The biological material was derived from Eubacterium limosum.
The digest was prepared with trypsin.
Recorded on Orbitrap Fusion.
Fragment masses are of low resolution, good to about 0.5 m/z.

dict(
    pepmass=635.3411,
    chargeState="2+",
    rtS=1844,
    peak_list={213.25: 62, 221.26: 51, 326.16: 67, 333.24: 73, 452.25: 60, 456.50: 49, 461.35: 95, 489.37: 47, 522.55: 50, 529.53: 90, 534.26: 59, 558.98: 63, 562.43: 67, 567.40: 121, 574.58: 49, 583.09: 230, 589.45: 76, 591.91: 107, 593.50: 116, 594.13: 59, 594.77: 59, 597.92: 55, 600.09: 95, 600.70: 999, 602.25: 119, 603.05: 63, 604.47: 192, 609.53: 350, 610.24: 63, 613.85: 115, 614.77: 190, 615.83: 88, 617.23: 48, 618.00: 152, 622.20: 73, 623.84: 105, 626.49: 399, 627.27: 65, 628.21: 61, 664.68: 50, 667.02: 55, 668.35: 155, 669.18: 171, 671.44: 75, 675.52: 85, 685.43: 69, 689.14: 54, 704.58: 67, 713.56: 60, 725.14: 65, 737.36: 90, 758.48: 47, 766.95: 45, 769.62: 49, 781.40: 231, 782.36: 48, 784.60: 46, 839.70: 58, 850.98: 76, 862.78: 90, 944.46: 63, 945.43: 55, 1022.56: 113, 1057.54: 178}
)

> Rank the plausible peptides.
VLLYLTDAM[Oxidation]SK [high, 99%]

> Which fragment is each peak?
213.25 is b2, 452.25 is y4, 461.35 is a4, 489.37 is b4, 529.53 is y9²⁺, 567.40 is y5, 626.49 is precursor-H2O²⁺, 668.35 is y6, 685.43 is b6-H2O, 781.40 is y7, 782.36 is y7 13C, 944.46 is y8, 1057.54 is y9

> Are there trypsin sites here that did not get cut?
Zero missed sites.